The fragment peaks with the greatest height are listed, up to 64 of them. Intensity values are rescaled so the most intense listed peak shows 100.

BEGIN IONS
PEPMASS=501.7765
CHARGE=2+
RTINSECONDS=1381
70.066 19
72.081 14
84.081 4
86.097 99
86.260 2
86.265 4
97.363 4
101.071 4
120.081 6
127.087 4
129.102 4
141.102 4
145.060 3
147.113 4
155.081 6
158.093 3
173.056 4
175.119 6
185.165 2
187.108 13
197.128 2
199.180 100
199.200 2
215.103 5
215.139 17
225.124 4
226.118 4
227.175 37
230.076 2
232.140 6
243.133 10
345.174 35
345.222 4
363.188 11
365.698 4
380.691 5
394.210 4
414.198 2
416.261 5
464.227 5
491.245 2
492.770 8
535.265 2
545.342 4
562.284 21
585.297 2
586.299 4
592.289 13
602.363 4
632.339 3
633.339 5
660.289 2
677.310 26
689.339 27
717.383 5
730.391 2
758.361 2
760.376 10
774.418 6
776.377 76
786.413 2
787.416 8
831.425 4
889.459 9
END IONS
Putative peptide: LIVDAQTDK
Probability correct: 0.99
Modifications: none | Molecular formula: C43H75N11O16 | Calculated mass: 1001.5393 Da | Error: -0.9 ppm | Backbone bonds with an ion: 7 of 8 | Protein's organism: Paracoccus denitrificans | Residues whose order the peaks leave open: T7-D8
Marked peaks:
- y1, 147.113
- y3, 363.188
- y4, 491.245
- y5, 562.284
- y6, 677.310
- y7, 776.377
- y8, 889.459
- b2, 227.175
- y1-H2O, 129.102
- y3-H2O, 345.174
- y6-NH3, 660.289
- y7-H2O, 758.361
- a2, 199.180
- precursor-H2O 2+, 492.770
- int. VD-CO, 187.108
- int. VD, 215.103
- int. VDAQ, 414.198
- immonium V, 72.081
- immonium K-NH3, 84.081
- immonium L/I, 86.097
- immonium Q, 101.071

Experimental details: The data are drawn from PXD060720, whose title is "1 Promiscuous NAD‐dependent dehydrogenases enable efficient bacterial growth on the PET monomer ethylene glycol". The sample was taken from Paracoccus denitrificans SD1. Protein cleavage by trypsin. MS instrument: Orbitrap Exploris 480 | fragmentation: HCD.